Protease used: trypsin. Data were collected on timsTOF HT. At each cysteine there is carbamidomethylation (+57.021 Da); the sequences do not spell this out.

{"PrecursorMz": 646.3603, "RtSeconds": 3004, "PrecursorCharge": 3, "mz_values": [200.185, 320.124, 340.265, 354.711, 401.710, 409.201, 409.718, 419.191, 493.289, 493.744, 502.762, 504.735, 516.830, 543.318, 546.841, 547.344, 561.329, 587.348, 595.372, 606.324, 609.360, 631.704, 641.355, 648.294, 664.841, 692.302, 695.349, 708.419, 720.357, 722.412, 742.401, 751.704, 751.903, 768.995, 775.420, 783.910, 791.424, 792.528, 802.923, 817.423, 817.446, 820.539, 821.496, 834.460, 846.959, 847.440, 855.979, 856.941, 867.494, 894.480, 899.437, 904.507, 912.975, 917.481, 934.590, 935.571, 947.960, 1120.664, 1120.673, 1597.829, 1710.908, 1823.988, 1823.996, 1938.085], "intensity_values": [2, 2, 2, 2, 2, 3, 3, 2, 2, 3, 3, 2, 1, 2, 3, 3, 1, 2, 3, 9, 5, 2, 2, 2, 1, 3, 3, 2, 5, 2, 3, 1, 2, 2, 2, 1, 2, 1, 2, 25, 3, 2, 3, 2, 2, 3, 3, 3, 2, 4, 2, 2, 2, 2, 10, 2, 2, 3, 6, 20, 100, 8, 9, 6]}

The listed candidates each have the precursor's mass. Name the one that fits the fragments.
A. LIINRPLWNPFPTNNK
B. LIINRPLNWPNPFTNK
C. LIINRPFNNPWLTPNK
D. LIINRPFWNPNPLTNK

B, sequence LIINRPLNWPNPFTNK. Matched fragment ions of the b and y series: 10 for A, 12 for B, 5 for C and 5 for D.

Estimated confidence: 0.99
Annotated peaks:
b3: 340.265
y8-NH3++: 493.744
y5: 606.324
b10++: 609.360
y6: 720.357
y12++: 742.401
y7: 817.423
b7: 820.539
y14-H2O++: 846.959
y14-NH3++: 847.440
b8: 934.590
b9: 1120.664
y13: 1597.829
y14: 1710.908
y15: 1823.988